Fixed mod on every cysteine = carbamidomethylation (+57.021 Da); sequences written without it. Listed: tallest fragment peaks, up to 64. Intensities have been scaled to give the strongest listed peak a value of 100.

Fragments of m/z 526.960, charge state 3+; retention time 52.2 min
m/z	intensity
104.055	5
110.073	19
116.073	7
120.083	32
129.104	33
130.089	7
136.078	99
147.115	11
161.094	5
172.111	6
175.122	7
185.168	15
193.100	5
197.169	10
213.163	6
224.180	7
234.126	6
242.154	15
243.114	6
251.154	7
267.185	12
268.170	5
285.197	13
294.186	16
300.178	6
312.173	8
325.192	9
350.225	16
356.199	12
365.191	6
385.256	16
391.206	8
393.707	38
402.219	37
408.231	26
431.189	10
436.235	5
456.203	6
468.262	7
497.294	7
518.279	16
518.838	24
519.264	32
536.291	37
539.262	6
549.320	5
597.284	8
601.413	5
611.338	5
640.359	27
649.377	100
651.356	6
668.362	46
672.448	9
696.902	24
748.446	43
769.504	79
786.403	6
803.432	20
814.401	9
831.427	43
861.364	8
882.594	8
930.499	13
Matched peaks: 147.115 is y1 | 294.186 is y2 | 408.231 is y3 | 536.291 is y4 | 649.377 is y5 | 325.192 is y5^2 | 748.446 is y6 | 213.163 is b2 | 350.225 is b3 | 497.294 is b4 | 611.338 is b5 | 668.362 is b6 | 831.427 is b7 | 930.499 is b8 | 129.104 is y1-H2O | 130.089 is y1-NH3 | 391.206 is y3-NH3 | 518.279 is y4-H2O | 519.264 is y4-NH3 | 814.401 is b7-NH3 | 185.168 is a2 | 803.432 is a7 | 242.154 is int. LQ | 243.114 is int. QN | 251.154 is int. LH | 356.199 is int. LQN | 456.203 is int. HFNG | 110.073 is immonium H | 120.083 is immonium F | 136.078 is immonium Y
Best hit: VLHFNGYVLQNFK (prob. 99%)
Modified residues: none
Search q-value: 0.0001
Precursor neutral mass: 1577.858 Da
Residues the ladder does not order: V1-L2

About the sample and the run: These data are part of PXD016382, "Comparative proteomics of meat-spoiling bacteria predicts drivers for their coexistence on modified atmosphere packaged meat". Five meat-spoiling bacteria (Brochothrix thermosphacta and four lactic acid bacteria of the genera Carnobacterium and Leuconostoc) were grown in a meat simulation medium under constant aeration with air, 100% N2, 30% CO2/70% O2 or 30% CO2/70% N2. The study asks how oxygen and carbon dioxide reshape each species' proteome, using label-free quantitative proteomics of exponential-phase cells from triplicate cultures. Experimental condition: material: bacterial cells; medium: meat simulation medium; time: exponential growth phase. Digestion: trypsin. Recorded with HCD fragmentation (instrument: Q Exactive HF-X).